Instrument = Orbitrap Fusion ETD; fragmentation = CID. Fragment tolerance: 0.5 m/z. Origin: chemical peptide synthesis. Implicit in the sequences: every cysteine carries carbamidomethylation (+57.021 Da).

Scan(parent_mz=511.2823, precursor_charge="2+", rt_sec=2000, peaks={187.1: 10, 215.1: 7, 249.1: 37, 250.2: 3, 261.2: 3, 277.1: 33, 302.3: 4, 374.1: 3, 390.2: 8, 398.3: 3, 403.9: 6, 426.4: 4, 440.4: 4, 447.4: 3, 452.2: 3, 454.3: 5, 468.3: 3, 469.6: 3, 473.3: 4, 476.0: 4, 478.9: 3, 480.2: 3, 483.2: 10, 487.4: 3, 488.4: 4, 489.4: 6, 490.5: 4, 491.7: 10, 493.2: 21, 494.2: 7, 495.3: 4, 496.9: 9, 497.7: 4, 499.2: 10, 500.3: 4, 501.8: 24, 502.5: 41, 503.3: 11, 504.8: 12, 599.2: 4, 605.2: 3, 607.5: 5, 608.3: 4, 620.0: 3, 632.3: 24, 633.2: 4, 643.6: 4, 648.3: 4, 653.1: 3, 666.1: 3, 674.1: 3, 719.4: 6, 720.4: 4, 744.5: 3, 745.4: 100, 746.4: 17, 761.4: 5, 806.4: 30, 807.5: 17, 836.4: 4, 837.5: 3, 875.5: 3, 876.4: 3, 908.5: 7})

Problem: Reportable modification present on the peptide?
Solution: None to report.

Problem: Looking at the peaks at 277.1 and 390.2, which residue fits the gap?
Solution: It works out to 113.1, which fits leucine or isoleucine (L/I) (residue mass 113.1).

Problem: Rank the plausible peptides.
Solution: LYLEELNK (confidence 0.99)

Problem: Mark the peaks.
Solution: 261.2 y2; 374.1 y3; 503.3 y4; 632.3 y5; 745.4 y6; 908.5 y7; 277.1 b2; 390.2 b3; 648.3 b5; 761.4 b6; 875.5 b7; 249.1 a2; 502.5 p-H2O 2+; 633.2 y5 M+1; 746.4 y6 M+1

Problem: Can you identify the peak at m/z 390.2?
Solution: m/z 390.2 is identified as b3, representing the first 3 residues (LYL), charge 1+.

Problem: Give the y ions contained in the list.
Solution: y2, y3, y4, y5, y6 and y7.

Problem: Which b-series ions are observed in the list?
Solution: b2, b3, b5, b6 and b7.